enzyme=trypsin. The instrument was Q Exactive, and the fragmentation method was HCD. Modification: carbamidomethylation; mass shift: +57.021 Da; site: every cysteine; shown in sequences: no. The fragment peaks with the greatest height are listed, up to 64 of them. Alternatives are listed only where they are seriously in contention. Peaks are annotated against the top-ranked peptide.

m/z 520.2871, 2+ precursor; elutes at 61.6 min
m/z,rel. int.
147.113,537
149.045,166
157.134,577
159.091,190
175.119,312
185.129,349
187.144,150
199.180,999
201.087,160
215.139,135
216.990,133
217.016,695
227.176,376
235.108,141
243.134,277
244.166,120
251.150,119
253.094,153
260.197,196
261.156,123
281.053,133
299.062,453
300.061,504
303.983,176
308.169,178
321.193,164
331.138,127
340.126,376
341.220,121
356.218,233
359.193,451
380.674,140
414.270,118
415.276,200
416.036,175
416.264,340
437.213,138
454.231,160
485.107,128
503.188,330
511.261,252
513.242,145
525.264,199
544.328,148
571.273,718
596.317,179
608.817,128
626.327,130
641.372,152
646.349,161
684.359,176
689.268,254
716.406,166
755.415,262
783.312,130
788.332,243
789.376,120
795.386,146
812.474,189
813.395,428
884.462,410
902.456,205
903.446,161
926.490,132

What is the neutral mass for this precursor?
1038.560 Da, i.e. (m/z − 1.00728) × 2.

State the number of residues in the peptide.
Peptide length = 9 residues.

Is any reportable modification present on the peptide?
No modification to report.

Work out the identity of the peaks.
y1 +K: 147.11
y3 +PD: 359.19
y5 +PD: 571.27
y6 +I: 684.36
y7 +E: 813.40
y8 +L: 926.49
b2 +LL: 227.18
b3 +E: 356.22
y7-H2O: 795.39
a2: 199.18

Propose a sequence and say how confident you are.
#1 LLEIPDPDK - confident